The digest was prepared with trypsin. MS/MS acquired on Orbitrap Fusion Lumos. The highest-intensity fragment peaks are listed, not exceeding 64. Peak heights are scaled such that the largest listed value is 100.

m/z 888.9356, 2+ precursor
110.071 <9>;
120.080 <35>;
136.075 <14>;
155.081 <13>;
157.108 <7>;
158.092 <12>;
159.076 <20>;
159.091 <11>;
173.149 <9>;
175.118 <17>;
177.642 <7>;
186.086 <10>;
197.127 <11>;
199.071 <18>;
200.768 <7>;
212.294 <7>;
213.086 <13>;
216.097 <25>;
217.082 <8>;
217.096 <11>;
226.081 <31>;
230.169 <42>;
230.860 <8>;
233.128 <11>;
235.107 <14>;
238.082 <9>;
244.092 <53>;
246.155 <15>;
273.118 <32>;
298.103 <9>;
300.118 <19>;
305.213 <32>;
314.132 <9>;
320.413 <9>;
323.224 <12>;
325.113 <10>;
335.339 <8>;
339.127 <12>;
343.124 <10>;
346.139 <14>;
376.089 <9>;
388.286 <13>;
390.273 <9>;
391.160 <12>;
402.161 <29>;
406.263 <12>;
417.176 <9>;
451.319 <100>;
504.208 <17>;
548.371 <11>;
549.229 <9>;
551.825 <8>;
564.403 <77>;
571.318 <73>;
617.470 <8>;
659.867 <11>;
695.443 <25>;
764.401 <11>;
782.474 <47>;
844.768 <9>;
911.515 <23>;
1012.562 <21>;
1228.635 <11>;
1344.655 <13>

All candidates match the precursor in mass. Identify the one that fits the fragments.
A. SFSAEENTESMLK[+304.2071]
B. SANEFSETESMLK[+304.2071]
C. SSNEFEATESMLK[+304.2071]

Choice B (SANEFSETESMLK[+304.2071]). Matched ions (b and y): 7 for A, 11 for B and 6 for C.

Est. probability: 99%
Peak annotations:
* 120.080 = immonium F
* 158.092 = internal AN-CO
* 159.076 = b2
* 186.086 = internal AN
* 199.071 = internal SE-H2O
* 216.097 = internal NE-CO
* 217.082 = internal SE
* 217.096 = internal FS-H2O
* 226.081 = internal NE-H2O
* 235.107 = internal FS
* 244.092 = internal NE
* 273.118 = b3
* 305.213 = intact tag
* 391.160 = internal NEF
* 402.161 = b4
* 451.319 = y1
* 549.229 = b5
* 564.403 = y2
* 695.443 = y3
* 782.474 = y4
* 911.515 = y5
* 1012.562 = y6
* 1228.635 = y8